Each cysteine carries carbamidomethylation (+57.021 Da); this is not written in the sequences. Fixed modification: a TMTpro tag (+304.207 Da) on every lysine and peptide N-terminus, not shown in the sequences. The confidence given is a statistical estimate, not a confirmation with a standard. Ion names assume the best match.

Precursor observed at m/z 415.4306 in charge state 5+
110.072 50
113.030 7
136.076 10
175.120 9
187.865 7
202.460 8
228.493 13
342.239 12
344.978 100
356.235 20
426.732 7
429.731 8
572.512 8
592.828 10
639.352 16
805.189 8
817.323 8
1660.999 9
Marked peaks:
175.120,y_1
639.352,y_5
356.235,b_3++
592.828,b_7++
110.072,Imm-H
136.076,Imm-Y
Sequence: RIHQESELHSYLTR
Probability: 90%
Mods: only the fixed ones
Theoretical neutral mass: 2072.1088 Da
Error: +3.8 ppm
Matched intensity: 37%
Bond coverage: 4 of 13
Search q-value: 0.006
Protein: E3 ubiquitin-protein ligase CHIP (Stub1, Q9WUD1)
Position in protein: 155-168
Order not shown by the fragments: R1-H3, Q4-E7, L8-H9, S10-T13

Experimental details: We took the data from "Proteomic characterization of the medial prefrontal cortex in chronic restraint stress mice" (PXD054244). Taxon: Mus musculus. Recorded for this sample: material: medial prefrontal cortex. Digestion protease: trypsin. The data come from Orbitrap Fusion Lumos.